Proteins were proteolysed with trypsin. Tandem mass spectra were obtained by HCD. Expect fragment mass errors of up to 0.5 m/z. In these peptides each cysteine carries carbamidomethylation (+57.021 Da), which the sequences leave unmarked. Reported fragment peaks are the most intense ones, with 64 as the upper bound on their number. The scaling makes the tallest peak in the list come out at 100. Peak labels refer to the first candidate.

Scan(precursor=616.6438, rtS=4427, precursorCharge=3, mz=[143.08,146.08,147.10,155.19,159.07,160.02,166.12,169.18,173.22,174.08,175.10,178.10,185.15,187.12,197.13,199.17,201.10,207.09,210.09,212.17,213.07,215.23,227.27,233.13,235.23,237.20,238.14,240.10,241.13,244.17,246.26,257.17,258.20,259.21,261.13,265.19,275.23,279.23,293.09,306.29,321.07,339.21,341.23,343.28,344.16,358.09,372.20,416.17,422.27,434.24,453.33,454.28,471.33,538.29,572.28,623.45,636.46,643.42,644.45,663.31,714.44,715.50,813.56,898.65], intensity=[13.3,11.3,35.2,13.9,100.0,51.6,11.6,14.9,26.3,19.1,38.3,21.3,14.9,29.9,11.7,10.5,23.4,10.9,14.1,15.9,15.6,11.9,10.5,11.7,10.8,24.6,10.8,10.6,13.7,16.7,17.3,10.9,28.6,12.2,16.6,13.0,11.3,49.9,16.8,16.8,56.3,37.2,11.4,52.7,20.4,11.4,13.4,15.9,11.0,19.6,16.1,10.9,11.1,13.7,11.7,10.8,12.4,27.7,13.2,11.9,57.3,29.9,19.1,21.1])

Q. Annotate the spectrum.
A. 147.10 [y1] | 246.26 [y2] | 343.28 [y3] | 471.33 [y4] | 643.42 [y6] | 714.44 [y7] | 813.56 [y8] | 293.09 [b2] | 422.27 [b3] | 453.33 [y4-H2O] | 265.19 [a2] | 159.07 [imm W] | 644.45 [y6 iso1] | 715.50 [y7 iso1]

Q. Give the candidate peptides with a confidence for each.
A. YEENSLIWVAGDQPVK (near certain, 99%)